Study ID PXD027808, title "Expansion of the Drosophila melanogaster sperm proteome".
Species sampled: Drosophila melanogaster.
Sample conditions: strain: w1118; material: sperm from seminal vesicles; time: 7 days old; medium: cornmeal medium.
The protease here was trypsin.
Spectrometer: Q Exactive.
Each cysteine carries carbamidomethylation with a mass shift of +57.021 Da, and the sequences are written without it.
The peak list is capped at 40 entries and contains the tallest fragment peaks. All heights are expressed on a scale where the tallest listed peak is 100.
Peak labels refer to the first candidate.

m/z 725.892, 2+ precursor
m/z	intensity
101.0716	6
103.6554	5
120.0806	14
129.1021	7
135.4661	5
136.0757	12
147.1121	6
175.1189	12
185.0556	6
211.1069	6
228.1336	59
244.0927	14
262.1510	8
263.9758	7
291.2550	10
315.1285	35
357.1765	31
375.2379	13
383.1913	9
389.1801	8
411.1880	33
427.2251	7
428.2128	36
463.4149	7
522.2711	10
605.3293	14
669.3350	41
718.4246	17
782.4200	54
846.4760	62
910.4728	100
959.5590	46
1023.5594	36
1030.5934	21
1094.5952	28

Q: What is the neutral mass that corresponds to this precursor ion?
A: The value is 1449.769 Da, the product of (m/z − 1.00728) and 2.

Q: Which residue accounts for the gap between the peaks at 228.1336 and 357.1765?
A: The distance between the peaks is 129.0429, which fits the residue mass of glutamate (E), 129.0426.

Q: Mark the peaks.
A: 175.1189 y1 +R, 262.1510 y2 +S, 375.2379 y3 +L, 522.2711 y4 +M(+15.99), 669.3350 y5 +F, 782.4200 y6 +L, 910.4728 y7 +Q, 1023.5594 y8 +L, 1094.5952 y9 +A, 228.1336 b2 +LN, 357.1765 b3 +E, 428.2128 b4 +A, 718.4246 y6-CH4SO, 846.4760 y7-CH4SO, 959.5590 y8-CH4SO, 211.1069 b2-NH3, 411.1880 b4-NH3, 244.0927 NE internal, 315.1285 NEA internal, 101.0716 imm Q, 120.0806 imm F

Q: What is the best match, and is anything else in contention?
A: LNEALQLFM(+15.99)LSR
Assignment confidence: 99%

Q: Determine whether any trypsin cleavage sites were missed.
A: Count: 0.

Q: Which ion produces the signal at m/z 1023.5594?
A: It is y8 at m/z 1023.5594: the last 8 residues (LQLFMLSR), charge 1+.